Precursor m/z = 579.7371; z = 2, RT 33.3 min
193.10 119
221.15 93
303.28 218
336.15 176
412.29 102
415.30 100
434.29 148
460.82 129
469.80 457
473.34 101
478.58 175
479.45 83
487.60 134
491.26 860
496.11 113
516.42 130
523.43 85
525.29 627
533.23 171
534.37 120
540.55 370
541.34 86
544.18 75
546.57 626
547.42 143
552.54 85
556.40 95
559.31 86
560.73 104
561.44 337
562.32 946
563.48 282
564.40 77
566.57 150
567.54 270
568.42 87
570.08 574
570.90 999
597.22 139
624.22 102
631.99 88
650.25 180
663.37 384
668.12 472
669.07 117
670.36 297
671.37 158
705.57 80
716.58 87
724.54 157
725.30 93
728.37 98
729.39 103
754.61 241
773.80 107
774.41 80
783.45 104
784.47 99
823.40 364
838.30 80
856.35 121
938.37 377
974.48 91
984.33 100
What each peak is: 193.10: a2, 221.15: b2, 303.28: y2, 336.15: b3, 412.29: y7++, 434.29: y3, 469.80: y8++, 473.34: y4-H2O, 491.26: y4, 496.11: b4, 544.18: y5-H2O, 562.32: y5, 563.48: y5 isotope, 570.90: prec-H2O++, 597.22: b5, 650.25: b6-H2O, 663.37: y6, 668.12: b6, 669.07: b6 isotope, 823.40: y7, 838.30: b8-H2O, 856.35: b8, 938.37: y8, 984.33: b9
Putative IDs:
- GYDC(+57.02)TAGMQR | 99%
Calculated monoisotopic mass: 1157.4594 Da
Precursor mass error: +0.2 ppm
Intensity explained: 51%
Observed mass: 1157.460 Da
Residues whose order the peaks leave open: G1-Y2

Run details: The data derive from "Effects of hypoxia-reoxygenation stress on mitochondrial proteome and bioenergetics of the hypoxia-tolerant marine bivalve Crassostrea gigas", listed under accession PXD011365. organism=Magallana gigas. Recorded for this sample: material: gill mitochondria; extract: phosphoprotein-enriched mitochondrial proteins. Proteolysis was carried out with trypsin. Fragmented using CID. Fragment m/z values are accurate only to about 0.5.